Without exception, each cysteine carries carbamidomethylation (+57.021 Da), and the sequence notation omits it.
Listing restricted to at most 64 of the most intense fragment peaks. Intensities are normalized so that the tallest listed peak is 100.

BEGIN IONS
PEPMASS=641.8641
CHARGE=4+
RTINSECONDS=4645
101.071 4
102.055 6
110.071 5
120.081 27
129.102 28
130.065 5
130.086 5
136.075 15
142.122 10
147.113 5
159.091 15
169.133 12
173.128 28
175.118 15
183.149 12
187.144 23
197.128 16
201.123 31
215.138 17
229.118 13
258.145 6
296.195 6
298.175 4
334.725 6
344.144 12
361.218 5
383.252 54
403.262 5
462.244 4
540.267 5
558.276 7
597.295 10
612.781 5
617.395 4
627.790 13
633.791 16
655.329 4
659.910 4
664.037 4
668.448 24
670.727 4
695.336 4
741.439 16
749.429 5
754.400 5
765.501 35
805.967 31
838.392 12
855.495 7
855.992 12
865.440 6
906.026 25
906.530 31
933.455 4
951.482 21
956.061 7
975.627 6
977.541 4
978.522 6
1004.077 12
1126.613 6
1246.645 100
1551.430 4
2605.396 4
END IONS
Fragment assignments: 1246.645: b11 | 201.123: internal-TV | 906.530: y15^2 M+1 | 805.967: y13^2 | 173.128: internal-TV-CO | 129.102: y1-H2O | 120.081: imm(F) | 906.026: y15^2 | 187.144: a2 | 215.138: b2 | 197.128: b2-H2O | 741.439: y12^2 | 136.075: imm(Y) | 229.118: internal-VE | 855.992: y14^2 M+1 | 1004.077: y17^2 | 344.144: internal-VED | 855.495: y14^2 | 558.276: b5 | 296.195: b3-H2O | 258.145: y2-NH3 | 102.055: imm(E) | 540.267: b5-H2O | 754.400: b7 | 147.113: y1 | 130.086: y1-NH3 | 403.262: y3 | 298.175: internal-PVT | 101.071: imm(Q) | 659.910: y11^2 | 617.395: y5 | 655.329: b6
Top candidate: LTVEDPVTVEYITRFIATLKQK
ID confidence: 99%
Other candidates: none found
PTMs: none
Molecular formula: C118H194N28O35
Theoretical neutral mass: 2563.4261 Da
Protein: Proteasome subunit alpha-type 8 (PSMA8, Q8TAA3)
Protein's organism: Homo sapiens
Measured neutral mass: 2563.427 Da

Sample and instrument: Biological source: Homo sapiens. Sample conditions: material: ejaculated spermatozoa. Proteolysis: trypsin. Fragmentation mode: HCD.